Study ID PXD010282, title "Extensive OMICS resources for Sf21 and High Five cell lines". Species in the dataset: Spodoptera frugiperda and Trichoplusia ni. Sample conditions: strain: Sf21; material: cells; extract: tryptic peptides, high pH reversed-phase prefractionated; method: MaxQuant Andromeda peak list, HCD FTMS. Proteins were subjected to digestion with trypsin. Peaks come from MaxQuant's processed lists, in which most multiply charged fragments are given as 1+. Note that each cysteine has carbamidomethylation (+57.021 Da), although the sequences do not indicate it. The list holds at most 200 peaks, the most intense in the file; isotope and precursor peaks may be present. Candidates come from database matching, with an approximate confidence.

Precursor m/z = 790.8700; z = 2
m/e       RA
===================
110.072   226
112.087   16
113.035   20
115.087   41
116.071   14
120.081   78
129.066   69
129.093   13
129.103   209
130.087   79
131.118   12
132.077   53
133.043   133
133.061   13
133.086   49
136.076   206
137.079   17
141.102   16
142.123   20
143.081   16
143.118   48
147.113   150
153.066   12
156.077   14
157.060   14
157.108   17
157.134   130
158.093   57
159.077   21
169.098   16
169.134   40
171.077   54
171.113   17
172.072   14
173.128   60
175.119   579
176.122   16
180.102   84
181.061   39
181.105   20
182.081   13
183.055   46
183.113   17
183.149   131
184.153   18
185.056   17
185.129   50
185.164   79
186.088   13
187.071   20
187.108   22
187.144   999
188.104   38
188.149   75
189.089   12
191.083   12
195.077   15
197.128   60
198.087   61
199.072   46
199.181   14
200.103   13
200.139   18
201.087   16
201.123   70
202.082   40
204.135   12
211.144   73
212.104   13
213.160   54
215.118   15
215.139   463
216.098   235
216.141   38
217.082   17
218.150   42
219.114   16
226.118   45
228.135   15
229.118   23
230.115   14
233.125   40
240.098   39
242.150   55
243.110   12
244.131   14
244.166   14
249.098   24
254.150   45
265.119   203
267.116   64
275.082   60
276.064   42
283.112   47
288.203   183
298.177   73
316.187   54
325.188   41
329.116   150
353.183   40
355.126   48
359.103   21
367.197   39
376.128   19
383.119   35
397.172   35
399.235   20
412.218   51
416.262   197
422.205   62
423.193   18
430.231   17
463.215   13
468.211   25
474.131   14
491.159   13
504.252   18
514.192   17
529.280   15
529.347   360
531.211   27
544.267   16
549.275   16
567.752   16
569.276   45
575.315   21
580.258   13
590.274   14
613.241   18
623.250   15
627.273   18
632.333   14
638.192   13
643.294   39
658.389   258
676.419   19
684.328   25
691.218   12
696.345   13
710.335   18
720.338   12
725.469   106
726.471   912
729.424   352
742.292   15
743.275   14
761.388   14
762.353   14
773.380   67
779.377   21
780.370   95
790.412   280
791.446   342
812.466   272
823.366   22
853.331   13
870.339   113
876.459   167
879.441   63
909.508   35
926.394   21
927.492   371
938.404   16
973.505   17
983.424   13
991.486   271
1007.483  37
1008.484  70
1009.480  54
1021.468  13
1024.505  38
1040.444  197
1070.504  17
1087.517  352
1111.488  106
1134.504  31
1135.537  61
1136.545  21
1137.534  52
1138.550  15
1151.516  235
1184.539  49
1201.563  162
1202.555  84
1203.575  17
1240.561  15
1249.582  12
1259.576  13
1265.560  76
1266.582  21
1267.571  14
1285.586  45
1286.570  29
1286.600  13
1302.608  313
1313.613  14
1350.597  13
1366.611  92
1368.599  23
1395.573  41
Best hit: TLTNCDM[Oxidation]AELQLR (0.90)
Modified residues: oxidation on M7 | Formula: C63H109N19O24S2 | Mass error: -5.0 ppm | Share of listed intensity explained: 44% | Bonds covered: 11 of 12 | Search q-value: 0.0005 | Neutral mass: 1579.725 Da | Order not shown by the fragments: T1-L2
Interpreted peaks: 175.119 y1, 288.203 y2, 416.262 y3, 529.347 y4, 658.389 y5, 729.424 y6, 876.459 y7, 991.486 y8, 1151.516 y9, 1265.560 y10, 1366.611 y11, 215.139 b2, 316.187 b3, 430.231 b4, 157.108 y1-H2O, 158.093 y1-NH3, 399.235 y3-NH3, 812.466 y7-CH4SO, 927.492 y8-CH4SO, 1087.517 y9-CH4SO, 567.752 y9-NH3++, 1201.563 y10-CH4SO, 1302.608 y11-CH4SO, 197.128 b2-H2O, 298.177 b3-H2O, 412.218 b4-H2O, 187.144 a2, 376.128 internal-TNC, 491.159 internal-TNCD, 112.087 immonium R-NH3, 133.043 immonium C(cam), 176.122 y1 13C, 188.149 a2 13C, 216.141 b2 13C